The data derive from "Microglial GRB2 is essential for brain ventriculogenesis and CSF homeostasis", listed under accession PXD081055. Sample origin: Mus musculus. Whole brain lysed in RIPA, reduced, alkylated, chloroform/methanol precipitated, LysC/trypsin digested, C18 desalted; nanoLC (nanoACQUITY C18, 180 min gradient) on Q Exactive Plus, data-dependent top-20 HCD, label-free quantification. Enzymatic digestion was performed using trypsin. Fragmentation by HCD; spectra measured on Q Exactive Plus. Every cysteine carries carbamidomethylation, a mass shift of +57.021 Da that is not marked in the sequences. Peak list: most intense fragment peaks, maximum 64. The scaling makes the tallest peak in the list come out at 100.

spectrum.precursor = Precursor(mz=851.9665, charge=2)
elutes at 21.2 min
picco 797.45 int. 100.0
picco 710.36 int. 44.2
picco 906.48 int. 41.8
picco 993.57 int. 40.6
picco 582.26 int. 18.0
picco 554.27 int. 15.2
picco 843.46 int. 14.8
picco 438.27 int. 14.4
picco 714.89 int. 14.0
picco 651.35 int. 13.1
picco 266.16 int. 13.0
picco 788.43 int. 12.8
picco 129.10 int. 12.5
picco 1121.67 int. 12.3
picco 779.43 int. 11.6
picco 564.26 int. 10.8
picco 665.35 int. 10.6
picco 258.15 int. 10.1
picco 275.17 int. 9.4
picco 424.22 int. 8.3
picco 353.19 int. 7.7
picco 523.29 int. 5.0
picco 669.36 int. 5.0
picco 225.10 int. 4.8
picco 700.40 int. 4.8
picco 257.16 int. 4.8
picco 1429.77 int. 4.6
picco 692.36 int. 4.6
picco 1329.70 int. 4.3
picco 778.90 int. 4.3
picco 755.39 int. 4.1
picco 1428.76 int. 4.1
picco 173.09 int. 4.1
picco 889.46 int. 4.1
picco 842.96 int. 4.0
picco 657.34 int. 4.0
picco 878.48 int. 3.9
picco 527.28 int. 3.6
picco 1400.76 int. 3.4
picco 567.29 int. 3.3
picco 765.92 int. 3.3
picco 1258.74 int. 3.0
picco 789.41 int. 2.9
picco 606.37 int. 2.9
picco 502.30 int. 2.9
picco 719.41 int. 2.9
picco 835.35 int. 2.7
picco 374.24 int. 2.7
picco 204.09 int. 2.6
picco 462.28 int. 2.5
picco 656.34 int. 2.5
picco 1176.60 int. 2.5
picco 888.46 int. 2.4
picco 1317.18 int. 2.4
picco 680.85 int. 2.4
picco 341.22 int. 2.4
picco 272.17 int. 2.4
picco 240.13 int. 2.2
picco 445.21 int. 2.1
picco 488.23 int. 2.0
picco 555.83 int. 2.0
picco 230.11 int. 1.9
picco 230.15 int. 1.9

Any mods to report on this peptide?
No reportable modification.

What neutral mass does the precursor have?
Multiplying (m/z − 1.00728) by 2 gives a neutral mass of 1701.918 Da.

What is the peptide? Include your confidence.
1. ATGQSHKPVPPTQVQK - high, 99%

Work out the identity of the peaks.
129.10 = y1-H2O, 173.09 = b2, 225.10 = int. SH, 230.11 = b3, 257.16 = y2-H2O, 258.15 = y2-NH3, 266.16 = int. HK, 275.17 = y2, 353.19 = int. SHK, 374.24 = y3, 424.22 = int. PPTQ, 445.21 = b5, 462.28 = int. HKPV, 502.30 = y4, 523.29 = int. PPTQV, 554.27 = a6, 564.26 = b6-H2O, 582.26 = b6, 651.35 = int. PPTQVQ, 656.34 = b13-H2O(2+), 665.35 = b13(2+), 700.40 = y6, 710.36 = b7, 714.89 = b14(2+), 765.92 = y14(2+), 797.45 = y7, 842.96 = prec-H2O(2+), 843.46 = prec-NH3(2+), 888.46 = b9-H2O, 889.46 = b9-NH3, 906.48 = b9, 993.57 = y9, 1121.67 = y10, 1258.74 = y11, 1329.70 = b13, 1400.76 = a14, 1428.76 = b14, 1429.77 = b14 13C